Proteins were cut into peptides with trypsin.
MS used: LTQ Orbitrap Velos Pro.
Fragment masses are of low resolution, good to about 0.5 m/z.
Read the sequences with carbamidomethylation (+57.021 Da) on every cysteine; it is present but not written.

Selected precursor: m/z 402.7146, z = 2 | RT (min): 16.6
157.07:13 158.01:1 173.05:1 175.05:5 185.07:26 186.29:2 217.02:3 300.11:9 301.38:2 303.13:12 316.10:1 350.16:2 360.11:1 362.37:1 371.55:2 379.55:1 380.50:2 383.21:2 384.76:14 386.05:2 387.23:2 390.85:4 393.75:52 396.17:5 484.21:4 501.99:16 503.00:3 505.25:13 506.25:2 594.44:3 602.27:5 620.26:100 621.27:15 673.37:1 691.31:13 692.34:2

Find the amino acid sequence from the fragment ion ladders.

The 2+ precursor ion, m/z 402.7146, has neutral mass 803.415 Da.

y ladder (C-terminus first), start = water + proton (19.018):
y1 175.05: +156.03 = R
y? 303.13: +128.08 = a mass that would fit K/Q, or A + G
y? 505.25: +202.12 = a mass that would fit A + M, or D + S, or T + T
y? 620.26: +115.01 = D
y? 691.31: +71.05 = A
From the last y ion to the whole peptide (MH+): 113.11 = L/I

b ladder as read from the N-terminus, with a proton (1.007) as the base:
b2 185.07: +184.06 = a mass that would fit A + L/I, or P + S
b3 300.11: +115.04 = D

Putting the steps together: LAD[gap 202.12][gap 128.08]R. This is not a full sequence. L = Leu or Ile.

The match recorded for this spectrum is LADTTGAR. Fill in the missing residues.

202.12: TT, 202.095 by calculation
128.08: GA, 128.059 by calculation
Total: 803.414 Da calculated, 803.415 Da from the precursor.

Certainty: 99%
Identified fragments:
| m/z | ion |
|---|---|
| 157.07 | a2 or y1-H2O |
| 175.05 | y1 |
| 185.07 | b2 |
| 300.11 | b3 |
| 303.13 | y3 |
| 383.21 | b4-H2O |
| 393.75 | precursor-H2O++ |
| 484.21 | b5-H2O |
| 505.25 | y5 |
| 506.25 | y5 13C |
| 620.26 | y6 |
| 621.27 | y6 13C |
| 691.31 | y7 |
| 692.34 | y7 13C |